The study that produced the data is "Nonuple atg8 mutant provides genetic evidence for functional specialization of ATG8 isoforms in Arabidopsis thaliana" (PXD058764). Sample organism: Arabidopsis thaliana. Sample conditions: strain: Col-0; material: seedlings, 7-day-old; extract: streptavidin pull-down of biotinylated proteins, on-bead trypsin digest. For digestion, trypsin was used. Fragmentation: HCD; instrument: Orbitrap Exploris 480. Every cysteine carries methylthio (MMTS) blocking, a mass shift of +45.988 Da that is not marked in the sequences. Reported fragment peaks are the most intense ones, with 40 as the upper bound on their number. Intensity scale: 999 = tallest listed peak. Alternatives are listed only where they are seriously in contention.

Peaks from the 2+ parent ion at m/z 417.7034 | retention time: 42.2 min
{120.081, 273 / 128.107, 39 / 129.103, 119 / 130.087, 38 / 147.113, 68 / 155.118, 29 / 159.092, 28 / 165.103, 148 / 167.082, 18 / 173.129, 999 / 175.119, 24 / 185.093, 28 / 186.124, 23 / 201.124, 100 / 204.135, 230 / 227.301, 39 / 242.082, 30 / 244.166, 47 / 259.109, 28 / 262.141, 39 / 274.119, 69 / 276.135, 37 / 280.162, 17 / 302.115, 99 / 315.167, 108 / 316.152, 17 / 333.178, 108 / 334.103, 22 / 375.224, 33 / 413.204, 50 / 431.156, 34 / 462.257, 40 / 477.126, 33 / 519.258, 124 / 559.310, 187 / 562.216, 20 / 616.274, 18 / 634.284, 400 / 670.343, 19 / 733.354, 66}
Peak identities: 147.113 = y1 +K; 204.135 = y2 +G; 333.178 = y3 +E; 519.258 = y4 +W; 634.284 = y5 +D; 733.354 = y6 +V; 201.124 = b2 +TV; 316.152 = b3 +D; 129.103 = y1-H2O; 130.087 = y1-NH3; 186.124 = y2-H2O; 315.167 = y3-H2O; 616.274 = y5-H2O; 173.129 = a2; 274.119 = int DW-CO; 302.115 = int DW; 431.156 = int DWE; 159.092 = imm W
Candidate: TVDWEGK - 99%
Modified residues: none; Molecular formula: C37H55N9O13; Calculated monoisotopic mass: 833.3919 Da; Intensity explained: 69%; Backbone bonds with an ion: 6 of 6; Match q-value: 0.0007; Measured neutral mass: 833.392 Da; Order not shown by the fragments: none